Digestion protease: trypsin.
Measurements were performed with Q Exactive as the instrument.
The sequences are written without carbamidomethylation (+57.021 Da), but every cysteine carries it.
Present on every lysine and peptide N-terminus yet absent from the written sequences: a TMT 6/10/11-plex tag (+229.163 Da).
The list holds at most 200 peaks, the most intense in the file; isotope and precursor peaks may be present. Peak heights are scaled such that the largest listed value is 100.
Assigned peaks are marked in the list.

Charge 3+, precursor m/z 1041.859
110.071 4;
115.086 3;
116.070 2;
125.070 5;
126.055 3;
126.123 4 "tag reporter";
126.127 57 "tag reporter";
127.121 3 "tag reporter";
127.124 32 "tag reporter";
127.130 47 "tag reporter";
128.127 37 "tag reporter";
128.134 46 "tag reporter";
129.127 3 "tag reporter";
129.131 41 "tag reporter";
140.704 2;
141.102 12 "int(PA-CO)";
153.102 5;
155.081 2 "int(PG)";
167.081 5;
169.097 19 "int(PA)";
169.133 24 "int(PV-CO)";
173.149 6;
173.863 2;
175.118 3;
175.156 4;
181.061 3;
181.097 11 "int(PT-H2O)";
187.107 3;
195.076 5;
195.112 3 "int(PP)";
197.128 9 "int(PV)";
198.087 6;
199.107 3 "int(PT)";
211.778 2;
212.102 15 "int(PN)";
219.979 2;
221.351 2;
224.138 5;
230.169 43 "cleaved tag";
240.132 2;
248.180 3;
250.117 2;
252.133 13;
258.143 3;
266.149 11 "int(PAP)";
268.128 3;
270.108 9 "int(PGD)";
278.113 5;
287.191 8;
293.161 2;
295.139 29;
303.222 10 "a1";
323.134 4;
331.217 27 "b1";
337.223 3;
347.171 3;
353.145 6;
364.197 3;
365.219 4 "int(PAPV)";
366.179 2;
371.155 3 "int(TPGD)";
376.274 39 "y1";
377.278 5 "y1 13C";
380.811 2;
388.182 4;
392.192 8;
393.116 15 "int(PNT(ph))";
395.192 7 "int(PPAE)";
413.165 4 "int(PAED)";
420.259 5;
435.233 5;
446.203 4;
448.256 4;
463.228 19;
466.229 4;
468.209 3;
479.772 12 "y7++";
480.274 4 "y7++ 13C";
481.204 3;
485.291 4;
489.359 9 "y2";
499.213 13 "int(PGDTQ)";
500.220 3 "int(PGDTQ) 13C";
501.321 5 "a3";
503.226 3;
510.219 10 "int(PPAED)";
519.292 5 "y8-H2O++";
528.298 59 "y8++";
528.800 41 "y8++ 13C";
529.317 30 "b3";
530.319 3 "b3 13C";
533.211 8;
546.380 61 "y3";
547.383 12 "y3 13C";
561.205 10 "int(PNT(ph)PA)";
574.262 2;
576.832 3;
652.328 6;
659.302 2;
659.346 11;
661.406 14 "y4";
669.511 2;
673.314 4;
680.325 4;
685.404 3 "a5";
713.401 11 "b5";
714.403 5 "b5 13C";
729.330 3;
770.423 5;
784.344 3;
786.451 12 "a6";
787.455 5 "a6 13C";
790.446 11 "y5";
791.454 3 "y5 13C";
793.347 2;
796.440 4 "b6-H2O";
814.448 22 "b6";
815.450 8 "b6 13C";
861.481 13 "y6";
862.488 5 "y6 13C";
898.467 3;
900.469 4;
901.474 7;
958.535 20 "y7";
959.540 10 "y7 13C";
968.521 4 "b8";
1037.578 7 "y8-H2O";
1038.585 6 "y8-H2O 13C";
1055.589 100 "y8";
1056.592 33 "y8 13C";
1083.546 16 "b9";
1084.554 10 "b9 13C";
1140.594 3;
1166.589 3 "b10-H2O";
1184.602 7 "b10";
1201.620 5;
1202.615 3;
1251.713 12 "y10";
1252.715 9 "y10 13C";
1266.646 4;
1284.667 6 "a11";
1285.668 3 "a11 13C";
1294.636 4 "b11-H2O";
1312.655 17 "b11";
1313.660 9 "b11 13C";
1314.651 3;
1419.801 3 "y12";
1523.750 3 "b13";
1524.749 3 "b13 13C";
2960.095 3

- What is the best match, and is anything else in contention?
  TPTPSTPGDTQPNT(ph)PAPVPPAEDGIK
Match probability: 99%

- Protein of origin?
  Chromodomain-helicase-DNA-binding protein 4 (CHD4, Q14839), residues 1540 to 1565.

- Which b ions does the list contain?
  b1, b3, b5, b6, b8, b9, b10, b11 and b13.

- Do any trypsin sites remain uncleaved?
  No, none.